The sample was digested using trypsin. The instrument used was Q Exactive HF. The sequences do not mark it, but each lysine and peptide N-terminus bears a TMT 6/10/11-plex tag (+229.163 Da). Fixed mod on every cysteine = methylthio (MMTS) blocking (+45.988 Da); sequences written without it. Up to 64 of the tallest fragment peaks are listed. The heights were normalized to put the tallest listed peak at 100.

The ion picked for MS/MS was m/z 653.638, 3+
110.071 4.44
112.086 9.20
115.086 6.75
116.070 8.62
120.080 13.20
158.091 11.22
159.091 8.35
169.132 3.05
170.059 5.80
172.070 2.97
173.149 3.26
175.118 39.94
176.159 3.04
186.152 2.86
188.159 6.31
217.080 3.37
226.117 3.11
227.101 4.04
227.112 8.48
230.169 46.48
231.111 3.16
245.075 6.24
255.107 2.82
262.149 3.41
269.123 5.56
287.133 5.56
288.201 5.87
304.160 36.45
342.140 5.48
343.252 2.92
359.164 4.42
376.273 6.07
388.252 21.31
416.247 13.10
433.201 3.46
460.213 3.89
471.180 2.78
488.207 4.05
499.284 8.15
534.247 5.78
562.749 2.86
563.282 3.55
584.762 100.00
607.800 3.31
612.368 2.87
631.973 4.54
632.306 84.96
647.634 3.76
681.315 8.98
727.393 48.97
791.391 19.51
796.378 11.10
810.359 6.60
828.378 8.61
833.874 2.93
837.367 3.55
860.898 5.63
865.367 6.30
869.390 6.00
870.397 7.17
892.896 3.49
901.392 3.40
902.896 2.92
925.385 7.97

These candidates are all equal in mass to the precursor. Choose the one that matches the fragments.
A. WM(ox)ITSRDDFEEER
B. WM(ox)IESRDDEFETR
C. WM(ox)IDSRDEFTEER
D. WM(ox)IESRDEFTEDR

C = WM(ox)IDSRDEFTEER.

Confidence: near certain
Matched peaks:
mz,ion
112.086,imm. R-NH3
120.080,imm. F
158.091,y1-NH3
159.091,imm. W
175.118,y1
217.080,int. DE-CO
230.169,whole tag
245.075,int. DE
287.133,y2-NH3
304.160,y2
359.164,int. DSR
388.252,a1
416.247,b1
433.201,y3
488.207,int. SRDE
499.284,b2-CH4SO
534.247,y4
563.282,b2
584.762,y9^2+
612.368,b3-CH4SO
632.306,p-CH4SO^3+
647.634,p-H2O^3+
681.315,y5
727.393,b4-CH4SO
791.391,b4
810.359,y6
828.378,b11^2+
892.896,b12^2+
925.385,y7